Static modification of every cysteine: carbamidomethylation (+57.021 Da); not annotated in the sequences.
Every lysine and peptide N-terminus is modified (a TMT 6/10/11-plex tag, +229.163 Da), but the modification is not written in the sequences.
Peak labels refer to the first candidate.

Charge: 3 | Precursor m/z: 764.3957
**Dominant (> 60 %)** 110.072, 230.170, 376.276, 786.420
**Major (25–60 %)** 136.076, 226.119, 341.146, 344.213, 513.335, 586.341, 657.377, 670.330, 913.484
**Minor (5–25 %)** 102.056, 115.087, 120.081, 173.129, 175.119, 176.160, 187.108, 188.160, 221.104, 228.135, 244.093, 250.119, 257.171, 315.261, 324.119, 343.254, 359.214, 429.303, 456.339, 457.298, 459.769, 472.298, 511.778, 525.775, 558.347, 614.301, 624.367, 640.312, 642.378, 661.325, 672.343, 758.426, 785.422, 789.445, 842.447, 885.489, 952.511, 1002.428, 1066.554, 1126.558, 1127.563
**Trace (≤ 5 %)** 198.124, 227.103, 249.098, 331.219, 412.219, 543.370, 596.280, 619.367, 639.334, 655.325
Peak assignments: 376.276 [y(1) +K]; 513.335 [y(2) +H]; 257.171 [y(2)++]; 642.378 [y(3) +E]; 789.445 [y(4) +F]; 952.511 [y(5) +Y]; 1066.554 [y(6) +N]; 344.213 [b(1) +N]; 457.298 [b(2) +L]; 586.341 [b(3) +E]; 657.377 [b(4) +A]; 786.420 [b(5) +E]; 1126.558 [b(8) +PQD]; 624.367 [y(3)-H2O]; 429.303 [a(2)]; 558.347 [a(3)]; 758.426 [a(5)]; 198.124 [internal PQ-CO]; 226.119 [internal PQ]; 227.103 [internal EP]; 244.093 [internal QD]; 341.146 [internal PQD]; 102.056 [immonium E]; 110.072 [immonium H]; 120.081 [immonium F]; 136.076 [immonium Y]; 230.170 [cleaved tag]; 1127.563 [b(8) M+1]
Best match: NLEAEPQDVNYFEHK
Confidence in the match: 99%
Runners-up: none
Modifications: only the fixed ones
Molecular formula: C97[13C]8H157N23[15N]2O32
Monoisotopic mass: 2290.1636 Da
Mass error: +0.7 ppm
Share of listed intensity explained: 72%
Species: Mus musculus
Neutral mass: 2290.165 Da

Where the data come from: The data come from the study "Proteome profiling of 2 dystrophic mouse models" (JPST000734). The biological material was derived from Mus musculus. The sample: strain: C57BL/6 background; material: tibialis anterior muscle; health: mixed: healthy and Duchenne muscular dystrophy models; time: 16 weeks of age; multiplexed genotypes: wild type, mdx, mdx52 (3 mice each); fraction: IEF fraction 44. Digestion enzyme: trypsin. Instrument: Q Exactive (fragmentation by HCD).